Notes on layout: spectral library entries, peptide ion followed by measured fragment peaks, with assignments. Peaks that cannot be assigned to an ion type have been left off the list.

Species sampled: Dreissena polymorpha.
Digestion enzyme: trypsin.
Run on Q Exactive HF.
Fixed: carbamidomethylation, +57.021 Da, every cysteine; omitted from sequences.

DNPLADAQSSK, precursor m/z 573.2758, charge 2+
84.045 | 2 imm(Q-NH3) / 84.081 | 10 imm(K-NH3) / 86.097 | 10 imm(L/I)
88.040 | 15 a1 / 101.071 | 3 imm(Q) / 129.102 | 24 y1-H2O
130.086 | 5 y1-NH3 / 147.113 | 7 y1 / 159.076 | 2 AD-CO internal
183.149 | 83 PL-CO internal / 187.070 | 1 AD internal / 200.103 | 4 AQ internal
202.082 | 12 a2 / 211.144 | 30 PL internal / 212.067 | 10 b2-H2O
213.051 | 17 b2-NH3 / 216.133 | 1 y2-H2O / 230.077 | 54 b2
234.145 | 12 y2 / 282.181 | 6 PLA internal / 299.134 | 6 a3
300.155 | 1 LAD internal / 303.167 | 2 y3-H2O / 310.102 | 14 b3-NH3
315.129 | 1 DAQ internal / 321.176 | 21 y3 / 327.131 | 15 b3
397.206 | 11 PLAD internal / 412.218 | 5 a4 / 423.187 | 5 b4-NH3
431.225 | 2 y4-H2O / 432.211 | 6 y4-NH3 / 440.212 | 2 b4
458.740 | 42 y9 2+ / 494.226 | 2 b5-NH3 / 520.272 | 34 y5
596.306 | 2 PLADAQ internal / 635.300 | 32 y6 / 688.321 | 6 y7-H2O
706.336 | 100 y7 / 819.419 | 39 y8 / 916.474 | 34 y9
P(correct): 99%

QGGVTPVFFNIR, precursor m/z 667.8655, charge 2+
101.071 | 8 a1 / 120.081 | 23 imm(F) / 158.092 | 10 a2
168.077 | 13 b2-H2O / 175.119 | 40 y1 / 186.087 | 16 b2
225.098 | 9 b3-H2O / 226.081 | 8 b3-NH3 / 243.108 | 15 b3
324.167 | 12 b4-H2O / 325.151 | 6 b4-NH3 / 426.199 | 16 b5-NH3
549.315 | 10 y4 / 658.861 | 9 p-H2O 2+ / 696.384 | 29 y5
795.448 | 12 y6 / 892.504 | 100 y7 / 993.553 | 32 y8
1092.622 | 6 y9 / 1149.633 | 13 y10 / 1206.658 | 6 y11
P(correct): 99%

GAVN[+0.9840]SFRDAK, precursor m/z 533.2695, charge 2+
84.081 | 57 imm(K-NH3) / 101.072 | 44 a2 / 120.081 | 43 imm(F)
129.066 | 21 b2 / 129.103 | 100 y1-H2O / 130.086 | 26 y1-NH3
147.113 | 32 y1 / 218.150 | 42 y2 / 506.236 | 7 N[+0.9840]SFR internal
636.348 | 9 y5 / 723.374 | 25 y6 / 820.393 | 9 y7-H2O
838.408 | 67 y7 / 848.392 | 20 b8 / 937.472 | 12 y8
P(correct): 99%